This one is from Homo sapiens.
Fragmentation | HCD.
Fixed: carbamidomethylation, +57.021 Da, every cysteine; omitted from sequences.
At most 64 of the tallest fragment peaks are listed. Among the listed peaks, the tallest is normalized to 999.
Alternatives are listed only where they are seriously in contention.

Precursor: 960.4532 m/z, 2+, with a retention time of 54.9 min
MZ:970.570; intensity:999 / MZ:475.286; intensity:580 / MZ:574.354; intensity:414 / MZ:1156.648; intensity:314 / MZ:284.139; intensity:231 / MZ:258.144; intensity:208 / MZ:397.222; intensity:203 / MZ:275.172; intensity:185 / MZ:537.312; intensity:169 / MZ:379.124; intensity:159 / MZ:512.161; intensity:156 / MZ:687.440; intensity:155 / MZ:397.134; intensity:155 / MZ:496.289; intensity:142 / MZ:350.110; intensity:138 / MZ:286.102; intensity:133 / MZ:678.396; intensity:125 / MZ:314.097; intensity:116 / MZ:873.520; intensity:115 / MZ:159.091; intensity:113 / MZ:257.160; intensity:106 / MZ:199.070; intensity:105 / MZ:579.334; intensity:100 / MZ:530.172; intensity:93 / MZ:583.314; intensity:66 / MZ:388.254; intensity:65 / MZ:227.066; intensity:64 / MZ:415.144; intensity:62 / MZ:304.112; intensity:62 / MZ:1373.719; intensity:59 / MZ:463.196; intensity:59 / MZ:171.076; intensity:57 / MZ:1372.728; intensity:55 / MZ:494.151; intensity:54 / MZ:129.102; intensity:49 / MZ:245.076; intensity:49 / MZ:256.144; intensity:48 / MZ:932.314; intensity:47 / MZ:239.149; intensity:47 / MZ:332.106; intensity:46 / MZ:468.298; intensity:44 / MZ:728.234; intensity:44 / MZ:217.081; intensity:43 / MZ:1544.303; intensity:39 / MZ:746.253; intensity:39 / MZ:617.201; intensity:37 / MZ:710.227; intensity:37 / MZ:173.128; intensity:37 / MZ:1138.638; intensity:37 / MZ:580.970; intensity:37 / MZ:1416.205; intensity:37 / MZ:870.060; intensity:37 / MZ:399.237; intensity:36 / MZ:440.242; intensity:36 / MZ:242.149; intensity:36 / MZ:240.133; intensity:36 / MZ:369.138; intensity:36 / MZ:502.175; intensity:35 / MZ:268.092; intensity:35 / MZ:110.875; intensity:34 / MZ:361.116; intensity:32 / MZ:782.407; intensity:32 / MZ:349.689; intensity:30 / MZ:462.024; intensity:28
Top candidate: EDSTDSEWPWIVSIQK (prob. 99%)
PTMs: none
Chemical formula: C86H126N20O30
Calculated mass: 1918.8949 Da
Precursor mass error: -1.6 ppm
Cleavages seen: 11 of 15
Source protein: Brain-specific serine protease 4 (PRSS22, Q9GZN4)
Position in protein: 54-69
Taxon: Homo sapiens
Ion assignments:
ion	m/z
y2	275.172
y3	388.254
y4	475.286
y5	574.354
y6	687.440
y7	873.520
y8	970.570
y9	1156.648
y11	1372.728
b2	245.076
b3	332.106
y1-H2O	129.102
y2-H2O	257.160
y2-NH3	258.144
y9-H2O	1138.638
b2-H2O	227.066
b3-H2O	314.097
b4-H2O	415.144
b5-H2O	530.172
b6-H2O	617.201
b7-H2O	746.253
a2	217.081
a3	304.112
internal IQ	242.149
internal WP-CO	256.144
internal WP	284.139
internal PWI	397.222
internal WIV	399.237
internal PWIV	496.289
W immonium	159.091
y11 13C	1373.719